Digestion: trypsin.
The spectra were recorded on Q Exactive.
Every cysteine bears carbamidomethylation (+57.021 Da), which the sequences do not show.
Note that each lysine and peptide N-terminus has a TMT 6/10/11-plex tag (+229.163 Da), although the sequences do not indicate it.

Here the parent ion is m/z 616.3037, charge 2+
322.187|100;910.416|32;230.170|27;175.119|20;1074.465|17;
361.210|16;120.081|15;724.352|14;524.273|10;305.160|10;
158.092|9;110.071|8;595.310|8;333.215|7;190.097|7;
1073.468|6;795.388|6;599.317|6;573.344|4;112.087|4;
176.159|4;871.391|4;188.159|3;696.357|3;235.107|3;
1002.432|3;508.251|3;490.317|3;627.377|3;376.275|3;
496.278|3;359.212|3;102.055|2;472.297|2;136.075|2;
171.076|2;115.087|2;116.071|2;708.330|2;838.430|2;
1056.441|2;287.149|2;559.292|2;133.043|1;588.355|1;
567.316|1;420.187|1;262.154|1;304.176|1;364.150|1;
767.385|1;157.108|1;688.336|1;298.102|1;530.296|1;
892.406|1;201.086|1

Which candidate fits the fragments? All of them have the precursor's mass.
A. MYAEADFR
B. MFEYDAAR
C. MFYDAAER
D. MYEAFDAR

A, namely MYAEADFR. The counts of b and y ions that match are 11 for A, 3 for B, 3 for C and 7 for D.

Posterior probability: 99%
Interpreted peaks: 102.055 [imm E], 112.087 [imm R-17], 120.081 [imm F], 136.075 [imm Y], 157.108 [y1-18], 158.092 [y1-17], 175.119 [y1], 201.086 [int AE], 230.170 [tag ion], 235.107 [int YA], 304.176 [y2-18], 305.160 [y2-17], 322.187 [y2], 333.215 [a1], 361.210 [b1], 364.150 [int YAE], 420.187 [y3-17], 496.278 [a2], 508.251 [y4], 524.273 [b2], 567.316 [a3], 595.310 [b3], 696.357 [a4], 708.330 [y6], 724.352 [b4], 795.388 [b5], 871.391 [y7], 892.406 [b6-18], 910.416 [b6]